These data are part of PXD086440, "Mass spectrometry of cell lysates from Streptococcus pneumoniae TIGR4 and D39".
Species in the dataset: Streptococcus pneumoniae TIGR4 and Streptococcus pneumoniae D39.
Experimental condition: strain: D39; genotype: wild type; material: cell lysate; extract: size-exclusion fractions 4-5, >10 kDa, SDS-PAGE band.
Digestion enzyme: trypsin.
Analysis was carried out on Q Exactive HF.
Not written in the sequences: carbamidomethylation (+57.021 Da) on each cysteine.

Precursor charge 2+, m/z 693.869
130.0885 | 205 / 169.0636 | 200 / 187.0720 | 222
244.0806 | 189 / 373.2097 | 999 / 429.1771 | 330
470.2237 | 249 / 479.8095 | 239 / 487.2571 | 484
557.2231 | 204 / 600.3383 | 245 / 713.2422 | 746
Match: EGIM(+15.99)QLVINPEK
Posterior probability: 90%
Mods: oxidation on M4
Elemental formula: C60H103N15O20S
Calculated monoisotopic mass: 1385.7225 Da
Explained intensity: 68%
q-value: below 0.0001
Protein match: Aspartate--tRNA ligase (aspS, Q04I59)
Protein positions: 43-54
Organism: Streptococcus pneumoniae
Order not fixed by the main ion series: E1-G2, I3-V7, P10-K12
Peaks accounted for: {"y3": 373.2097, "y4": 487.2571, "b4-H2O": 429.1771, "y4-NH3": 470.2237, "y5": 600.3383, "b2": 187.0720, "y1-NH3": 130.0885, "b2-H2O": 169.0636}